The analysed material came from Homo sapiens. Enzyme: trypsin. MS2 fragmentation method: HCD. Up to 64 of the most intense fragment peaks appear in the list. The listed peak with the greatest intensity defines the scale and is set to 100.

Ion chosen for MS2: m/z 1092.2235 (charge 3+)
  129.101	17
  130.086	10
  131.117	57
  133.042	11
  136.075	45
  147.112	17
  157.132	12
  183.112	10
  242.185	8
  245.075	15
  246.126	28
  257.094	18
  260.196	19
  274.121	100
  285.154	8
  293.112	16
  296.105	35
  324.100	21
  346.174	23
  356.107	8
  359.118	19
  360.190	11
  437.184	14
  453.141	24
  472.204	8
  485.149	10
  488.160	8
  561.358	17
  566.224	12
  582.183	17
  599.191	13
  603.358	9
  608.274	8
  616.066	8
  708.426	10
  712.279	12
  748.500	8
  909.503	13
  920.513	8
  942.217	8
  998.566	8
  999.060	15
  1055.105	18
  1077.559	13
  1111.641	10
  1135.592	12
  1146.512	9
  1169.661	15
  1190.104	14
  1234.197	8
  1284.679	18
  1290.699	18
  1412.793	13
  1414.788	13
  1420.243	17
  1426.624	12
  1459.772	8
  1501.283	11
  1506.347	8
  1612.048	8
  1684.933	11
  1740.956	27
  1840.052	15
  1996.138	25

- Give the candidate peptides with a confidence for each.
  IC[Carbamidomethyl]YEEDENILGVVGGTLKDFLNSFSTLLK
How sure: 0.99
Next best: nothing close

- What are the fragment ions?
  129.101 [y(1)-H2O] | 130.086 [y(1)-NH3] | 133.042 [imm C(cam)] | 136.075 [imm Y] | 147.112 [y(1)] | 242.185 [y(2)-H2O] | 245.075 [int. ED] | 246.126 [a(2)] | 260.196 [y(2)] | 274.121 [b(2)] | 293.112 [int. YE] | 296.105 [int. C[Carbamidomethyl]Y-CO] | 324.100 [int. C[Carbamidomethyl]Y] | 359.118 [int. DEN] | 437.184 [b(3)] | 453.141 [int. C[Carbamidomethyl]YE] | 472.204 [int. DENI] | 488.160 [int. EDEN] | 561.358 [y(5)] | 566.224 [b(4)] | 582.183 [int. C[Carbamidomethyl]YEE] | 708.426 [y(6)] | 909.503 [y(8)] | 920.513 [y(17)(2+)] | 998.566 [y(19)(2+)] | 999.060 [y(19)(2+) isotope] | 1055.105 [y(20)(2+)] | 1111.641 [y(21)(2+)] | 1169.661 [y(10)] | 1284.679 [y(11)] | 1290.699 [y(24)(2+)] | 1412.793 [y(12)] | 1501.283 [y(27)(2+)] | 1740.956 [y(16)] | 1840.052 [y(17)] | 1996.138 [y(19)]

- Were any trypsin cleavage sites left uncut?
  1 skipped, after K18.